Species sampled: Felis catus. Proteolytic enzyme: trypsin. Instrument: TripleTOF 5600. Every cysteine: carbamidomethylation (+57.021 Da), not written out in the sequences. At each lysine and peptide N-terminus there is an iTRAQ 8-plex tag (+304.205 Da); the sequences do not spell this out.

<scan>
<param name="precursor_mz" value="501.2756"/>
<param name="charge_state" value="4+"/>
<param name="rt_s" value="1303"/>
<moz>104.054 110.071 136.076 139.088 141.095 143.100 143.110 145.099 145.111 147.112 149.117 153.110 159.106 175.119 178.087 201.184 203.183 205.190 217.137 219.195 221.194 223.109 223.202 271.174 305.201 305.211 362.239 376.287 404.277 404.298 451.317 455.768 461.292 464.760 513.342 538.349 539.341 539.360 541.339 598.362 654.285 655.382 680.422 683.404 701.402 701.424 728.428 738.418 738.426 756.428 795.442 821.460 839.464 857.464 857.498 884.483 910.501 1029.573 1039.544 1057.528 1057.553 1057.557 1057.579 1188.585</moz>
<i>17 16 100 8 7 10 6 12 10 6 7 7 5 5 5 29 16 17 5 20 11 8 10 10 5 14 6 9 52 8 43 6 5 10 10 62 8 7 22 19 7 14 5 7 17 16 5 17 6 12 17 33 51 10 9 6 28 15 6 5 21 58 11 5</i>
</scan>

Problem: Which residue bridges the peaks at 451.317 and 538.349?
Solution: A difference of 87.032 is observed; it matches serine (S), residue mass 87.032.

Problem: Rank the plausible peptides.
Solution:
1. VHGGTTAEMIYSK - 99%

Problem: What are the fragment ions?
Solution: [(104.05, "M immonium"), (110.07, "H immonium"), (136.08, "Y immonium"), (271.17, "b2++"), (305.21, "cleaved tag"), (376.29, "a1"), (404.28, "b1"), (451.32, "y1"), (464.76, "b7++"), (513.34, "a2"), (538.35, "y2"), (541.34, "b2"), (598.36, "b3"), (655.38, "b4"), (683.40, "y3-H2O"), (738.42, "b5-H2O"), (756.43, "b5"), (839.46, "b6-H2O"), (910.50, "b7-H2O"), (1039.54, "b8-H2O"), (1057.55, "y6-NH3"), (1057.56, "b8"), (1188.59, "b9")]

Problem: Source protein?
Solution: Ring finger protein 213 (RNF213, A0ABI7Z923), residues 2519 to 2531.

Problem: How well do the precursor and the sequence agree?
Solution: The deviation from the calculated m/z of 501.2776 is -4.1 ppm.